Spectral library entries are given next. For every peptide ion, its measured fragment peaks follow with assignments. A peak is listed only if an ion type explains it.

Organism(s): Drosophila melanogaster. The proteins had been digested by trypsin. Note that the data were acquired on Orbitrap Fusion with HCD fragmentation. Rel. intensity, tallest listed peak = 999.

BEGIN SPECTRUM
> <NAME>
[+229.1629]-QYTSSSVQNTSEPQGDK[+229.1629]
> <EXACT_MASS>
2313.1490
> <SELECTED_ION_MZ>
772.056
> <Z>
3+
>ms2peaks
198.087 (55) (int NT-H2O)
198.123 (70) (int PQ-CO)
216.097 (136) (int NT)
226.118 (167) (int PQ)
228.134 (54) (int VQ)
230.170 (529) (intact tag)
243.108 (97) (int QN)
329.689 (119) (y_4-H2O^2)
330.233 (75) (a_1)
358.228 (327) (b_1)
376.275 (849) (y_1)
378.707 (116) (y_5-NH3^2)
387.220 (333) (y_5^2)
491.302 (174) (y_2)
493.296 (60) (a_2)
521.291 (320) (b_2)
548.323 (999) (y_3)
604.329 (47) (b_3-H2O)
622.339 (365) (b_3)
658.372 (50) (y_4-H2O)
659.355 (241) (y_4-NH3)
676.381 (365) (y_4)
681.376 (50) (a_4)
691.360 (89) (b_4-H2O)
709.371 (331) (b_4)
755.424 (64) (y_5-H2O)
768.408 (95) (a_5)
778.392 (207) (b_5-H2O)
796.403 (404) (b_5)
855.440 (206) (a_6)
865.424 (721) (b_6-H2O)
883.434 (969) (b_6)
902.477 (122) (y_6)
954.508 (196) (a_7)
964.492 (275) (b_7-H2O)
982.503 (492) (b_7)
989.508 (205) (y_7)
1082.567 (60) (a_8)
1090.556 (46) (y_8)
1110.561 (351) (b_8)
1224.604 (102) (b_9)
END SPECTRUM
Probability: 99%

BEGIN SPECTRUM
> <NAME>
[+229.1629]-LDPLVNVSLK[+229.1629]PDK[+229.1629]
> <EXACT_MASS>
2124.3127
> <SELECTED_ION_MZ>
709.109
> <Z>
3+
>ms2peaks
183.149 (38) (int PL-CO)
211.144 (57) (int PL)
230.170 (815) (intact tag)
315.258 (137) (a_1)
326.170 (52) (int DPL)
343.253 (236) (b_1)
376.274 (578) (y_1)
424.254 (38) (int PLVN)
458.280 (999) (b_2)
473.309 (75) (y_4^2)
529.850 (56) (y_5^2)
555.332 (67) (b_3)
558.380 (37) (int SLK[+229.1629])
573.366 (91) (y_6^2)
588.354 (663) (y_3)
622.901 (50) (y_7^2)
640.421 (56) (a_4)
668.416 (203) (b_4)
679.922 (91) (y_8^2)
703.437 (55) (parent-NH3^3)
729.457 (62) (y_9^2)
739.490 (39) (a_5)
767.484 (141) (b_5)
769.487 (246) (b_10^2)
826.012 (36) (y_11-NH3^2)
834.524 (316) (y_11^2)
875.527 (86) (b_12^2)
881.527 (159) (b_6)
892.037 (65) (y_12^2)
945.612 (116) (y_4)
980.594 (66) (b_7)
1058.694 (44) (y_5)
1067.626 (60) (b_8)
1145.726 (148) (y_6)
1180.711 (33) (b_9)
1358.836 (64) (y_8)
END SPECTRUM
Probability: 99%